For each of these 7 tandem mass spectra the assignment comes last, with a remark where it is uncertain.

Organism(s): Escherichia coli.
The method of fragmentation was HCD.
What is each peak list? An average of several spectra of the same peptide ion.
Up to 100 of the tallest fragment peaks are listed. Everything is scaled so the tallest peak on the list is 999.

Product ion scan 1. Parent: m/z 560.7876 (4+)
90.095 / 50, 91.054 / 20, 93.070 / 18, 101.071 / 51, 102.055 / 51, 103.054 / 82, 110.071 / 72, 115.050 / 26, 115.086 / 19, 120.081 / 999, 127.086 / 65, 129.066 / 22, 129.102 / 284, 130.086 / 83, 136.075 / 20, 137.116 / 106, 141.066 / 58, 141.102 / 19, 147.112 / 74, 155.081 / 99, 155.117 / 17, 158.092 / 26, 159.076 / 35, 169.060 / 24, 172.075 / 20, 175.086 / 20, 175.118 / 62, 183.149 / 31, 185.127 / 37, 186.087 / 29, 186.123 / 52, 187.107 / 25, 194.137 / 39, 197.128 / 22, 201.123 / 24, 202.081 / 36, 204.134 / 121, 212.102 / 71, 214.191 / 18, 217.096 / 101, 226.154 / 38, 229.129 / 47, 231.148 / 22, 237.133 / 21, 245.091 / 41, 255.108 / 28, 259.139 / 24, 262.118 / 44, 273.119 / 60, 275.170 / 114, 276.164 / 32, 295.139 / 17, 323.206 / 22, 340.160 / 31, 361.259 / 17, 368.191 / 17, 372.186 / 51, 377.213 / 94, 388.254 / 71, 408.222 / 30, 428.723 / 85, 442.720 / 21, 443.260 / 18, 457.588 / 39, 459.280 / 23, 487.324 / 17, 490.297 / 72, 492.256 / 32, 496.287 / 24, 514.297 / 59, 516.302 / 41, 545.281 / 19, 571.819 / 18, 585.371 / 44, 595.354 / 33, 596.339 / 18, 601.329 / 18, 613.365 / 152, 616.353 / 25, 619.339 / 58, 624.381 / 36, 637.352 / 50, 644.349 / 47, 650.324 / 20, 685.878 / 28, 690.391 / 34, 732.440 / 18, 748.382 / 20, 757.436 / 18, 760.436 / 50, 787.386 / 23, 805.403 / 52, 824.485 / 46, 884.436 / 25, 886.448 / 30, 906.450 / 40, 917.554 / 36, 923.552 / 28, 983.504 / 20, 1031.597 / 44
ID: FNPPK[+8.0142]VEGKDDVTGEELTTR
Estimated confidence: 0.90
Protein match: Adenylate kinase (adk, P69441); Protein's organism: Escherichia coli; Order not fixed by the main ion series: F1-N2, P3-V12
Assigned peaks:
- 102.06: E immonium
- 120.08: F immonium
- 158.09: y1-17
- 175.12: y1
- 245.09: b2-17
- 259.14: y2-17
- 262.12: b2
- 276.16: y2
- 377.21: y3
- 490.30: y4
- 601.33: y5-18
- 616.35: internal PPK[+8.0142]VEG
- 619.34: y5
- 748.38: y6
- 787.39: y7-18
- 805.40: y7
- 884.44: y16-17^2
- 906.45: y8

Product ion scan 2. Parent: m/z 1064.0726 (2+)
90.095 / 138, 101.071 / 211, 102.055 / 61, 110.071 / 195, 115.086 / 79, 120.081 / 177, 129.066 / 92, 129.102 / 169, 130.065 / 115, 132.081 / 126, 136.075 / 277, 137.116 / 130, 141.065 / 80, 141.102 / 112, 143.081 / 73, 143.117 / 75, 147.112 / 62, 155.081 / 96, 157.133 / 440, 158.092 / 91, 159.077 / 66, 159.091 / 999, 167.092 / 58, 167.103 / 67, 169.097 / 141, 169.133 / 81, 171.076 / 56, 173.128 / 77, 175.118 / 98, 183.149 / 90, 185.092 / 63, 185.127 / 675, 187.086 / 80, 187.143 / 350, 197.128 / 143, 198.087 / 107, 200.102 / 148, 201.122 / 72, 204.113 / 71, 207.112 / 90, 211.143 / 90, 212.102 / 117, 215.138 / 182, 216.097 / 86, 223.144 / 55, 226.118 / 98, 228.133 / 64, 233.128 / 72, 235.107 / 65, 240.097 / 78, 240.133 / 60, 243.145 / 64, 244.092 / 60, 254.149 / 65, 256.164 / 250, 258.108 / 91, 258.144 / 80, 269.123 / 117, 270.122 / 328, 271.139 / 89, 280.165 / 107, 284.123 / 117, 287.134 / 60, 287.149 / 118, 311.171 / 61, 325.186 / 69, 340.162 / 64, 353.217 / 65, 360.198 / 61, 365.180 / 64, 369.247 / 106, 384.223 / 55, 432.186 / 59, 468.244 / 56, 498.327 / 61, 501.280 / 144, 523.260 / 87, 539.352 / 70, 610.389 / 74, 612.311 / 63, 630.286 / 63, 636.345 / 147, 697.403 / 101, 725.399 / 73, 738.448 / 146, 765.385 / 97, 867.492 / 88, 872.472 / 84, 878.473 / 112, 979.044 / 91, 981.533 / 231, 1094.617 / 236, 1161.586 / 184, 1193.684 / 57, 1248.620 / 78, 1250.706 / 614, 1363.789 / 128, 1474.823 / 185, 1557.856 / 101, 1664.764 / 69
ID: TLWM[+57.0215]QLGVINEQAAVLAR[+57.0215]
Estimated confidence: 0.50
Lower-ranked matches: FVITANGQTVFSESRTTLR, 0.15; TLWMQLGVINE[+57.0215]QAAVLAR[+57.0215], 0.10
Assigned peaks for the leading candidate:
- 101.07: Q immonium
- 102.06: E immonium
- 159.09: W immonium
- 187.14: a2
- 197.13: b2-18
- 215.14: b2
- 697.40: y13-17^2

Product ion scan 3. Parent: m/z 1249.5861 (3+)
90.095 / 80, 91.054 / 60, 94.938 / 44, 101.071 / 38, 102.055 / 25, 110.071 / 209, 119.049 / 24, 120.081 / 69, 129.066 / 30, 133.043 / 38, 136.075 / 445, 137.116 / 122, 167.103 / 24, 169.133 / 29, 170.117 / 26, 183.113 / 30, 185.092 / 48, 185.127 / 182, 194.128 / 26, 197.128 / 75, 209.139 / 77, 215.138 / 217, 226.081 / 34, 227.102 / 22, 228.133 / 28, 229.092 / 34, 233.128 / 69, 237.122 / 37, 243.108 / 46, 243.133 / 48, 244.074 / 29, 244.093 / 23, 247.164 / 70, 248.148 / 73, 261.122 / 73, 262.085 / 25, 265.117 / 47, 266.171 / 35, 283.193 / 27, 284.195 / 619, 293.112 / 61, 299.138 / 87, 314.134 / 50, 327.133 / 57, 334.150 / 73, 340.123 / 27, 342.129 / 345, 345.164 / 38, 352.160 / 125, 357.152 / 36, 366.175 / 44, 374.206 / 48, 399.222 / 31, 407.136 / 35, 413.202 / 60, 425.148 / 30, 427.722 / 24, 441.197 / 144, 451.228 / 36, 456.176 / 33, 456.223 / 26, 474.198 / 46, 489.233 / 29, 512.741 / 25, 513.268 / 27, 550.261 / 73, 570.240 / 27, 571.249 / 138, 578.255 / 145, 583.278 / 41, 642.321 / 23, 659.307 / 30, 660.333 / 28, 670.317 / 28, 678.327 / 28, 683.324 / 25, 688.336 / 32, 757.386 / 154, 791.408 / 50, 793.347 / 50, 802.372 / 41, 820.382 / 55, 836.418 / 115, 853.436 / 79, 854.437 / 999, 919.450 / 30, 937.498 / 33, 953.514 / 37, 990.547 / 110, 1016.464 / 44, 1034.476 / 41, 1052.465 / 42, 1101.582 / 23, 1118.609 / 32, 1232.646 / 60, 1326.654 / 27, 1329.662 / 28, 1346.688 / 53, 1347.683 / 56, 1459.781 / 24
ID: EIPDEVHVDPYLC[+58.0055]TYYYEINNQK[+8.0142]PPFNDVR[+10.0083]
Estimated confidence: 0.99
Protein match: Periplasmic oligopeptide-binding protein OppA (oppA, P23843); Protein's organism: Escherichia coli; Order not fixed by the main ion series: E1-I2, P3-V6, P10-E18
Assigned peaks:
- 101.07: Q immonium
- 102.06: a1
- 110.07: H immonium
- 120.08: F immonium
- 136.08: Y immonium
- 185.13: y1
- 215.14: a2
- 228.13: internal IN
- 229.09: internal NN
- 233.13: internal PY-28
- 237.12: internal TY-28
- 243.11: internal NQ
- 243.13: b2
- 261.12: internal PY
- 265.12: internal TY
- 284.20: y2
- 293.11: internal YE
- 299.14: internal YY-28
- 327.13: internal YY
- 342.13: internal PDE
- 352.16: internal HVD
- 357.15: internal NNQ
- 366.18: internal EVH
- 374.21: internal PYL
- 399.22: y3
- 427.72: y7^2
- 441.20: internal PDEV
- 451.23: b8-18^2
- 456.18: internal YYE
- 456.22: internal PPFN
- 474.20: internal PFND
- 489.23: internal DPYL
- 513.27: y4
- 571.25: internal PPFND
- 578.26: internal PDEVH
- 642.32: y5-18
- 660.33: y5
- 670.32: internal PPFNDV
- 683.32: b6
- 757.39: y6
- 802.37: b7-18
- 820.38: b7
- 854.44: y7
- 919.45: b8
- 990.55: y8
- 1016.46: b9-18
- 1034.48: b9
- 1101.58: y9-17
- 1118.61: y9
- 1232.65: y10
- 1329.66: y11-17
- 1346.69: y11
- 1347.68: y11 isotope
- 1459.78: y12

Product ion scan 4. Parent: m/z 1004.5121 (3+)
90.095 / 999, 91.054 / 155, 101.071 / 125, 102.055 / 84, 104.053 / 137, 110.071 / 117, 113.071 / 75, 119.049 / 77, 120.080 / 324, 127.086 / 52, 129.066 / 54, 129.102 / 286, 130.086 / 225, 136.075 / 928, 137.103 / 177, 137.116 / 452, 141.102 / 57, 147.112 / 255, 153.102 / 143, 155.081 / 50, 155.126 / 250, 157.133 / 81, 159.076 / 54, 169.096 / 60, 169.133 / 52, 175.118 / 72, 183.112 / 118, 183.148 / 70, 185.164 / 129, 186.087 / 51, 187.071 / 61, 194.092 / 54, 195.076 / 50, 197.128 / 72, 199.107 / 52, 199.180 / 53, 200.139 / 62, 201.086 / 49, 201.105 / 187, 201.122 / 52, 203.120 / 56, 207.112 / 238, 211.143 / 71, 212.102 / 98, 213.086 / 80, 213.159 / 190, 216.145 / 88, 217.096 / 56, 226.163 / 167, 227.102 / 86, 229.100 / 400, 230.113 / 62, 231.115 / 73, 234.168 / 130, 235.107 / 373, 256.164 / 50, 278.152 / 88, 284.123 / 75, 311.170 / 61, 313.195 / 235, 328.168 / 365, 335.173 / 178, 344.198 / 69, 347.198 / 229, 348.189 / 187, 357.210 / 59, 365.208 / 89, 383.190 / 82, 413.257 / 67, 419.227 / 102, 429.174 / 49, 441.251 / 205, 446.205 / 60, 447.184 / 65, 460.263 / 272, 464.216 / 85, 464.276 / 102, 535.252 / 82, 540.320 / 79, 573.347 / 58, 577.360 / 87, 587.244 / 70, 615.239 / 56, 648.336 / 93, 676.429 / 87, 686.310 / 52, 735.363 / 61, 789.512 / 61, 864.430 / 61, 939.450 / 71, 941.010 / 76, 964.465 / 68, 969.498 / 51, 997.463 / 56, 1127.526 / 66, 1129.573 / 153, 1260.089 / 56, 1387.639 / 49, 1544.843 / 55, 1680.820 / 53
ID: YAIALNLERDSVGAVVM[+15.9949]GPYA[+42.0470]DLAEGMK
Estimated confidence: 0.90
Protein match: ATP synthase subunit alpha (atpA, P0ABB0); Protein's organism: Escherichia coli; Order not fixed by the main ion series: Y1-A2, L5-D22
Assigned peaks:
- 102.06: E immonium
- 104.05: M immonium
- 129.10: y1-18
- 130.09: y1-17
- 136.08: Y immonium
- 147.11: y1
- 207.11: a2
- 217.10: b2-18
- 235.11: b2
- 256.16: internal AIA
- 278.15: y2
- 335.17: y3
- 348.19: b3
- 419.23: b4
- 446.21: y4-18
- 447.18: y4-17
- 464.22: y4
- 535.25: y5
- 648.34: y6

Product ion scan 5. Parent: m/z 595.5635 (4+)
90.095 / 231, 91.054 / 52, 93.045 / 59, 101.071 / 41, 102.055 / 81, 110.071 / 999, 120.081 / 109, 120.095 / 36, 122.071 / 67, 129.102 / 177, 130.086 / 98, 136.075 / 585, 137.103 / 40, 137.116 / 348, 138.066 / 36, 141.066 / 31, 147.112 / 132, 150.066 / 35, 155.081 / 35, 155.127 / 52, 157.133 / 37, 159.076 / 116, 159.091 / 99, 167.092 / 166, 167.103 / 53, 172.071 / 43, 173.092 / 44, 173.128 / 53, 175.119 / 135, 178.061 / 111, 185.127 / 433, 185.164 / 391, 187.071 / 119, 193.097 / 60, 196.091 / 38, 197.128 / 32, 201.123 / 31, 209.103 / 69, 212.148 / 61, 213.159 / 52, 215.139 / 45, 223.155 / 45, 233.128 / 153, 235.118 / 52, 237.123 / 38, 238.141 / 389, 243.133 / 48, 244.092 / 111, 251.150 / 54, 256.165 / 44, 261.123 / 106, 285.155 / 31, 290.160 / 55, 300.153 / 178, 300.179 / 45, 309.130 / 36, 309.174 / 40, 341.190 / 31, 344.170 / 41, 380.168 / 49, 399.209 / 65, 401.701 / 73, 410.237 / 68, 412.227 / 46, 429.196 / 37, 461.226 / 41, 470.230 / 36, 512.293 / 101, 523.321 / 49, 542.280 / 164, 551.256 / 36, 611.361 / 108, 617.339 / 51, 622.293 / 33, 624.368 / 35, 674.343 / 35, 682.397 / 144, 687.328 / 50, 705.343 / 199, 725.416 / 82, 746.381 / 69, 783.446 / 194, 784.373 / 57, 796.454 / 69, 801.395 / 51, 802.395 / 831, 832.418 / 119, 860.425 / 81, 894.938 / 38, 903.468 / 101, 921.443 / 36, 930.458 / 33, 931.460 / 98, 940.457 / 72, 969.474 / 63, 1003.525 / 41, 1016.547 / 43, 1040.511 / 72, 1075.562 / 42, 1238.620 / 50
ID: VIGHLAHGNLEYK[+8.0142]HPYLEDR[+10.0083]
Estimated confidence: 0.99
Protein match: ATP synthase gamma chain (atpG, P0ABA6); Protein's organism: Escherichia coli; Order not fixed by the main ion series: V1-I2, G3-L5, H7-E11
Assigned peaks:
- 102.06: E immonium
- 110.07: H immonium
- 136.08: Y immonium
- 172.07: internal GN
- 185.13: y1
- 185.16: a2
- 209.10: internal AH
- 213.16: b2
- 215.14: internal LE-28
- 223.16: internal HL-28
- 233.13: internal PY-28
- 235.12: internal HP
- 243.13: internal LE
- 251.15: internal HL
- 261.12: internal PY
- 285.16: internal GNL
- 300.15: y2
- 300.18: internal YK[+8.0142]
- 309.13: internal HGN
- 344.17: y5-18^2
- 380.17: internal AHGN
- 401.70: y6^2
- 429.20: y3
- 461.23: y7-18^2
- 470.23: y7^2
- 542.28: y4
- 687.33: y5-18
- 705.34: y5
- 802.40: y6
- 894.94: y14^2
- 921.44: y7-18
- 930.46: y15^2
- 1075.56: y8
- 1238.62: y9

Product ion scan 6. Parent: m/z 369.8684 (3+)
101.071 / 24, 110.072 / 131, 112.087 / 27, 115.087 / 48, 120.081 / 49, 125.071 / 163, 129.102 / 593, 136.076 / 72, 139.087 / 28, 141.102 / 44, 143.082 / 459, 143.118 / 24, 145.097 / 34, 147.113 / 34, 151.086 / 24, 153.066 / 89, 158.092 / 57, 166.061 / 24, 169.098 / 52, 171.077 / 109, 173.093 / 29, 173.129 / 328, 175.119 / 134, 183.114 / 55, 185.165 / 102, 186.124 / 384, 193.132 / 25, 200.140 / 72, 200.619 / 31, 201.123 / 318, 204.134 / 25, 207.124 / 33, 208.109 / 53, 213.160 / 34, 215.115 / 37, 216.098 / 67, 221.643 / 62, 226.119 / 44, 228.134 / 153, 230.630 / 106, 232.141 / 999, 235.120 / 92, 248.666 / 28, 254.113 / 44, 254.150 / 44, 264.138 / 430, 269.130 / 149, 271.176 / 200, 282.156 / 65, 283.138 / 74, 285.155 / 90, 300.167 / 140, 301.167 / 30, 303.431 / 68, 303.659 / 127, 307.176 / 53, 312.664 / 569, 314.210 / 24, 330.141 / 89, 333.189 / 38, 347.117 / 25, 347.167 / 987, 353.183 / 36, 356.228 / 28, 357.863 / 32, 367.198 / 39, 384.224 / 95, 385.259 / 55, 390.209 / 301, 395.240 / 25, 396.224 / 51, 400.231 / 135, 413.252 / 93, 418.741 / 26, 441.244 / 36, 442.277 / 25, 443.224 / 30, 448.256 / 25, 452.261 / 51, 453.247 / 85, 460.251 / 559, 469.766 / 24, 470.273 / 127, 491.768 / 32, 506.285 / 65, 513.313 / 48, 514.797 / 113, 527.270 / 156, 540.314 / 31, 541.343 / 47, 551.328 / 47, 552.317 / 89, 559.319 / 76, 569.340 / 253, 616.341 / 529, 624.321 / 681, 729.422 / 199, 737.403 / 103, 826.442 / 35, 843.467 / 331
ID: [+42.0106]-GATVLPHGTGR
Estimated confidence: 0.99
Protein match: Large ribosomal subunit protein uL1 (rplA, P0A7L0); Protein's organism: Escherichia coli; Order not fixed by the main ion series: G1-A2
Assigned peaks:
- 110.07: H immonium
- 112.09: R-17 immonium
- 143.08: a2
- 153.07: b2-18
- 158.09: y1-17
- 171.08: b2
- 175.12: y1
- 215.12: y2-17
- 216.10: internal GTG
- 232.14: y2
- 254.11: b3-18
- 264.14: y5^2
- 303.66: y6-18^2
- 312.66: y6^2
- 314.21: internal TVL
- 333.19: y3
- 353.18: b4-18
- 390.21: y4
- 418.74: y8^2
- 527.27: y5
- 624.32: y6
- 737.40: y7

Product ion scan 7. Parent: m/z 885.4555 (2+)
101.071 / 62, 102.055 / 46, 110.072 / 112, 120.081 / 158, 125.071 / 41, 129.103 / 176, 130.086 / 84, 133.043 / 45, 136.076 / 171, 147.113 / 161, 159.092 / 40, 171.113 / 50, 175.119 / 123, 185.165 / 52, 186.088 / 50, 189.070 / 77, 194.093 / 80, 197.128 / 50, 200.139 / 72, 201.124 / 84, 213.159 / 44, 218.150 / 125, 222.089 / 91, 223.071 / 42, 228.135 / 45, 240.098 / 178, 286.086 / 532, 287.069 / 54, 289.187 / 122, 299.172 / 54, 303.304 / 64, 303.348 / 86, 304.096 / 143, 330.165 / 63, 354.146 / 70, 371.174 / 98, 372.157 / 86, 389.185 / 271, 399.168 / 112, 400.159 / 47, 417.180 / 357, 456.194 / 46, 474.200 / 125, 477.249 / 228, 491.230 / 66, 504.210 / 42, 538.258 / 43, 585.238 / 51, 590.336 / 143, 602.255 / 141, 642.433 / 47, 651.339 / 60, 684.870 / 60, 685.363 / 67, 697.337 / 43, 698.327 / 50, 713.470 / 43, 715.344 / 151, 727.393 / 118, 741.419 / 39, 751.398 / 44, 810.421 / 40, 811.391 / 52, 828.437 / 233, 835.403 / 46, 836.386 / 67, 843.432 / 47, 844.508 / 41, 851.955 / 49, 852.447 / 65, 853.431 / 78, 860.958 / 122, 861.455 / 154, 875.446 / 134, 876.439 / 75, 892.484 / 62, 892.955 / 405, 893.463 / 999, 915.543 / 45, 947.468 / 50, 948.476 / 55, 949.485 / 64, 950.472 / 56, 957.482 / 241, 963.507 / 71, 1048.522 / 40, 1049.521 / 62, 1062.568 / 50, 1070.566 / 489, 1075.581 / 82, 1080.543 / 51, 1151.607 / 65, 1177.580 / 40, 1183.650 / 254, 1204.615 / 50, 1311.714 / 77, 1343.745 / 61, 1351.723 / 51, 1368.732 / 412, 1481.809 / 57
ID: [+43.0058]-MNIGQILETHLGMAAK
Estimated confidence: 0.99
Protein match: DNA-directed RNA polymerase subunit beta (rpoB, P0A8V2); Protein's organism: Escherichia coli; Order not fixed by the main ion series: M1-N2, G12-M13
Assigned peaks:
- 101.07: Q immonium
- 102.06: E immonium
- 110.07: H immonium
- 129.10: y1-18
- 130.09: y1-17
- 147.11: y1
- 200.14: y2-18
- 201.12: y2-17
- 218.15: y2
- 289.19: y3
- 299.17: internal IGQ
- 477.25: y5
- 590.34: y6
- 684.87: y13^2
- 685.36: y13^2 isotope
- 727.39: y7
- 828.44: y8
- 957.48: y9
- 1070.57: y10
- 1183.65: y11
- 1311.71: y12
- 1368.73: y13
- 1481.81: y14